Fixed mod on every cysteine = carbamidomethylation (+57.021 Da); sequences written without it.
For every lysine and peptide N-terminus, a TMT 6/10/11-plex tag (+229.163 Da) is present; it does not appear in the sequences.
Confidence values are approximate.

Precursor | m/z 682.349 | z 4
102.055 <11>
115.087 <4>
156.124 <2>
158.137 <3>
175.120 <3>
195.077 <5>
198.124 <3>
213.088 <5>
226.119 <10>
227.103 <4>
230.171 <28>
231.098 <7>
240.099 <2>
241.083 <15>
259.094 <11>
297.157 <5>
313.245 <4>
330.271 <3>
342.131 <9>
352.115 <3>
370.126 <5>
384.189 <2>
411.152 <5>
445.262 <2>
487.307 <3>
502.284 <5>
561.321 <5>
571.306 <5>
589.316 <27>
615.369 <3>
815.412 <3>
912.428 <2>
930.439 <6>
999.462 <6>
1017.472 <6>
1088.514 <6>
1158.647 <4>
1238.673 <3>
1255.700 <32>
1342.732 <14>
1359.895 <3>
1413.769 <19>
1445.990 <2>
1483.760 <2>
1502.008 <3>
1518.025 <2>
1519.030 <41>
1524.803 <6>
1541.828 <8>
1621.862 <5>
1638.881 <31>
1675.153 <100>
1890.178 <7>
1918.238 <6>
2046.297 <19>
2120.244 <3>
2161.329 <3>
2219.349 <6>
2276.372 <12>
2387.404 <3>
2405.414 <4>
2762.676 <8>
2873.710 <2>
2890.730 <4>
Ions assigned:
y_1	175.12
y_8	1158.65
y_9	1255.70
y_10	1342.73
y_11	1413.77
y_12	1541.83
y_13	1638.88
b_2	445.26
b_3	502.28
b_4	589.32
b_6	815.41
b_7	930.44
b_8	1017.47
b_9	1088.51
y_9-NH3	1238.67
y_12-NH3	1524.80
y_13-NH3	1621.86
b_4-H2O	571.31
b_7-H2O	912.43
b_8-H2O	999.46
a_4	561.32
internal-APQ	297.16
internal-PED	342.13
internal-SAPQ	384.19
imm(E)	102.06
tag ion	230.17
Putative peptide: SQGSPEDSAPQASPGPSKQQER
Chance of being right: 99%
Explained intensity: 44%
Bond coverage: 13 of 21
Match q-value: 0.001
Organism: Homo sapiens
Neutral mass: 2725.367 Da
Residues whose order the peaks leave open: S1-Q2, P5-E6, G15-E21

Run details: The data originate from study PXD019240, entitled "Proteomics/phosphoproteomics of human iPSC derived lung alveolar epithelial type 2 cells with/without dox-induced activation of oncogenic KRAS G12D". The origin of the sample is Homo sapiens. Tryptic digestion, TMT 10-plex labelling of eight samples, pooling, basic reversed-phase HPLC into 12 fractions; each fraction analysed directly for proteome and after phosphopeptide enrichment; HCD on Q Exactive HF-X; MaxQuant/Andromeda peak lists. The sample: strain: iPSC line with NKX2-1 GFP and SFTPC tdTomato reporters; material: iPSC-derived alveolar epithelial type 2 cells; genotype: doxycycline-inducible KRAS G12D in AAVS1; extract: whole proteome; tmt mix: doxycycline vs vehicle. The peptides come from proteins digested with trypsin. Source instrument: Q Exactive HF-X. Where isotope peaks gave a fragment's charge, it was converted to its singly charged m/z.